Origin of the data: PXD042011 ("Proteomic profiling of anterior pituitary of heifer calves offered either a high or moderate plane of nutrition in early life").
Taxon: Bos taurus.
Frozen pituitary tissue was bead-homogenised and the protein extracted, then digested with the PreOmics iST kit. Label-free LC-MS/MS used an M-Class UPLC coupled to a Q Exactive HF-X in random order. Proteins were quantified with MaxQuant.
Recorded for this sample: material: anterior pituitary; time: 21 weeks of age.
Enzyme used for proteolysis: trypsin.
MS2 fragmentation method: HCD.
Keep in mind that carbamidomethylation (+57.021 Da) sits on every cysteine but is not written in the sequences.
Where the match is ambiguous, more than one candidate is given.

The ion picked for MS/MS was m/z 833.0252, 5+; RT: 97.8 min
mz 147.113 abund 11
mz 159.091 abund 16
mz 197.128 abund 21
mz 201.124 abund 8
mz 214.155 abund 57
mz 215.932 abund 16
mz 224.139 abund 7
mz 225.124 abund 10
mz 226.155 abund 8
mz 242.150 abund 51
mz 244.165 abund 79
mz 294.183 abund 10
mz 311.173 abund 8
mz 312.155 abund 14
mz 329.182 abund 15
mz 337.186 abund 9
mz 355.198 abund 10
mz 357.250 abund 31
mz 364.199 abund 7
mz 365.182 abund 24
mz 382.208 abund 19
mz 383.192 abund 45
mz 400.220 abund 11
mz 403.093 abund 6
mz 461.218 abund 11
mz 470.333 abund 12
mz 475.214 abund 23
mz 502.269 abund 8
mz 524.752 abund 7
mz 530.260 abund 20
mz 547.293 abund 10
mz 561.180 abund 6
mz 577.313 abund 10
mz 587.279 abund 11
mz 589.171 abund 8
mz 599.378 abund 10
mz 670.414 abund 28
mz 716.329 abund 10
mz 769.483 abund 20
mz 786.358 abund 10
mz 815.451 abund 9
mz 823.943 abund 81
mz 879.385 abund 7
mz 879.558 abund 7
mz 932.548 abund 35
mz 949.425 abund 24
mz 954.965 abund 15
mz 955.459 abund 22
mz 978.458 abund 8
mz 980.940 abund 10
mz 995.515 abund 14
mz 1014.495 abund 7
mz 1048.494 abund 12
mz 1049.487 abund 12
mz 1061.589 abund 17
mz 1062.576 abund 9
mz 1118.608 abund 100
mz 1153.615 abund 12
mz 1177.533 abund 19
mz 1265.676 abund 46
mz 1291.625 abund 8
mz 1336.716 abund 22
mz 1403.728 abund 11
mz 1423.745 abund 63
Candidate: VM[Oxidation]DRPGNYVEPTIVTGLDHDASIVHTETFAPILYVFK (tentative)
Peak assignments:
y1 147.113
y3^2 197.128
y2 294.183
b8^2 475.214
b9^2 524.752
b7 786.358
y14-H2O^2 823.943
b8 949.425
y27^3 995.515
b9 1048.494
b10 1177.533